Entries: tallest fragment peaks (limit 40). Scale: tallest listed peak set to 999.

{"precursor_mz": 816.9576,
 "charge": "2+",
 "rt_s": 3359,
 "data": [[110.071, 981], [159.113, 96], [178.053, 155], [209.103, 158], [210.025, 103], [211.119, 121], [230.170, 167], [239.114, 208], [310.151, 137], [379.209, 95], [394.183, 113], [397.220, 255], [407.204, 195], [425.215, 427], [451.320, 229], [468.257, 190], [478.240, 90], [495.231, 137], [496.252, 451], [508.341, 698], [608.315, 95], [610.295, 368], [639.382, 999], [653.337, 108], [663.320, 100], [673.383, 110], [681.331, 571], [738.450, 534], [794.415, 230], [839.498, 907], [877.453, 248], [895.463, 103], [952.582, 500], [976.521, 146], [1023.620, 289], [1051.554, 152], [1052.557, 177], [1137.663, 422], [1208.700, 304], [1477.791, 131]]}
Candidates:
- SVTHANALTVMGK[TMTpro] 99%
Mods: a TMTpro tag on K13; Chemical formula: C64[13C]7H122N18[15N]2O21S; Precursor mass error: +1.0 ppm; Explained intensity: 89%; Bond coverage: 10 of 12; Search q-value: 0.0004; Protein: Band 3 anion transport protein (Slc4a1, P04919); Location: 749-761; Protein's organism: Mus musculus; Precursor neutral mass: 1631.901 Da
Explained peaks: 639.382 [y3+], 110.071 [H immonium], 839.498 [y5+], 508.341 [y2+], 681.331 [b7+], 738.450 [y4+], 952.582 [y6+], 496.252 [b5+], 425.215 [b4+], 1137.663 [y8+], 610.295 [b6+], 1208.700 [y9+], 1023.620 [y7+], 397.220 [a4+], 877.453 [b9-H2O+], 794.415 [b8+], 451.320 [y1+], 239.114 [TH internal], 407.204 [b4-H2O+], 468.257 [a5+], 209.103 [HA internal], 976.521 [b10-H2O+], 310.151 [THA internal], 211.119 [TH-CO internal], 394.183 [HANA internal], 673.383 [y10++], 653.337 [a7+], 895.463 [b9+], 663.320 [b7-H2O+], 159.113 [a2+], 478.240 [b5-H2O+]

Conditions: The study covers Acyrthosiphon pisum and Mus musculus. Conditions of this sample: material: tissue membrane protein fraction (pooled TMT mix of six tissues); tmt channels: kidney, heart, brain, liver, brown adipose tissue, white adipose tissue (2 replicates each), tissue mixture; extract: SDC-ACE enriched de-palmitoylated peptides; method: TMTpro labelling, high pH RP fractionation, Orbitrap Exploris 480, HCD; fraction: high pH fraction 05. The peptides come from proteins digested with trypsin. Fragmentation method: HCD.